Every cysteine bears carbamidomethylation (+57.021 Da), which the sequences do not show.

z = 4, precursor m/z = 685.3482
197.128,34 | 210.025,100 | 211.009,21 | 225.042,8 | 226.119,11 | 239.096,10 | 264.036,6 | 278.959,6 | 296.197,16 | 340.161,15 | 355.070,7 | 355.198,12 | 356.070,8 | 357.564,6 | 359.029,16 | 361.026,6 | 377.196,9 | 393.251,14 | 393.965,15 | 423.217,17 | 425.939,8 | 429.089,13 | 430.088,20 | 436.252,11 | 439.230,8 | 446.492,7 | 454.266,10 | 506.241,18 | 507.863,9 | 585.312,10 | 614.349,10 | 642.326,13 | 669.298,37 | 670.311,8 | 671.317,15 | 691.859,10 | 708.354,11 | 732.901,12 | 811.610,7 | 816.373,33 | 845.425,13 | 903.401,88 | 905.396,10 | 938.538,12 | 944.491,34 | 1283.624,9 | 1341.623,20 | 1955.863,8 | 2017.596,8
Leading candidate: GTPVVPPLQSNAHVPQNVSFYEMAR
Conf.: 90%
Mods: none | Molecular formula: C122H188N34O36S | Calculated monoisotopic mass: 2737.3646 Da | Share of listed intensity explained: 38% | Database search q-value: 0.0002 | Observed mass: 2737.364 Da | Order not fixed by the main ion series: G1-V4, P6-V14, P15-V18, M23-R25
Ions assigned: 903.401 (y7); 669.298 (y5); 816.373 (y6); 1341.623 (y11); 506.241 (y4); 296.197 (int(PVV)); 340.161 (int(PQN)); 671.317 (y11^2+); 393.251 (int(PVVP)); 355.198 (b4); 436.252 (b5-H2O); 454.266 (b5); 377.196 (y3); 439.230 (int(VPQN))

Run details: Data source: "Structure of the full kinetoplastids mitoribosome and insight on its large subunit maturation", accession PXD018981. Organisms in this study: Leishmania tarentolae and Trypanosoma cruzi cruzi. The proteins had been digested by trypsin. Acquisition instrument: Q Exactive.